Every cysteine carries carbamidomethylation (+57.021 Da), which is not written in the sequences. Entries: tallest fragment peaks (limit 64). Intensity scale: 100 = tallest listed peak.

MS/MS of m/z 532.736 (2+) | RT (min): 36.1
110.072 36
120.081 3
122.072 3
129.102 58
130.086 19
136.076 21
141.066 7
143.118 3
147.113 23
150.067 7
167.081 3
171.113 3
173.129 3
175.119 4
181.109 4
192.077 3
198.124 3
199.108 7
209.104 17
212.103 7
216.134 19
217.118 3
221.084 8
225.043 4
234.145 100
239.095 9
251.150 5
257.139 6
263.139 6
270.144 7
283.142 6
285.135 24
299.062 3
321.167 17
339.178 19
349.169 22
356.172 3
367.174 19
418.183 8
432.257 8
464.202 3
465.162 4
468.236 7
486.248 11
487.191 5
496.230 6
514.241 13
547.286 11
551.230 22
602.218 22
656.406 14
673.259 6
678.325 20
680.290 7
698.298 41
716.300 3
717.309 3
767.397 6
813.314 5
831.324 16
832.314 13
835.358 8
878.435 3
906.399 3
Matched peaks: 147.113 -> y1 +K; 234.145 -> y2 +S; 349.169 -> y3 +D; 464.202 -> y4 +D; 551.230 -> y5 +S; 698.298 -> y6 +F; 835.358 -> y7 +H; 418.183 -> y7++; 906.399 -> y8 +A; 367.174 -> b4; 514.241 -> b5 +F; 716.300 -> b7 +SD; 831.324 -> b8 +D; 129.102 -> y1-H2O; 130.086 -> y1-NH3; 216.134 -> y2-H2O; 217.118 -> y2-NH3; 680.290 -> y6-H2O; 141.066 -> b2-H2O; 212.103 -> b3-H2O; 496.230 -> b5-H2O; 813.314 -> b8-H2O; 339.178 -> a4; 486.248 -> a5; 181.109 -> int(AH-CO); 209.104 -> int(AH); 257.139 -> int(HF-CO); 285.135 -> int(HF); 356.172 -> int(AHF); 465.162 -> int(FSDD); 487.191 -> int(HFSD); 110.072 -> imm(H); 120.081 -> imm(F)
Proposed peptides: {"GTAHFSDDSK": "near certain"}
Formula: C44H65N13O18 | Theoretical neutral mass: 1063.4571 Da | Explained intensity: 70% | Bonds covered: 8 of 9 | Species: Homo sapiens | Precursor neutral mass: 1063.457 Da

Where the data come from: Source species: Homo sapiens. Fragmentation was done with HCD.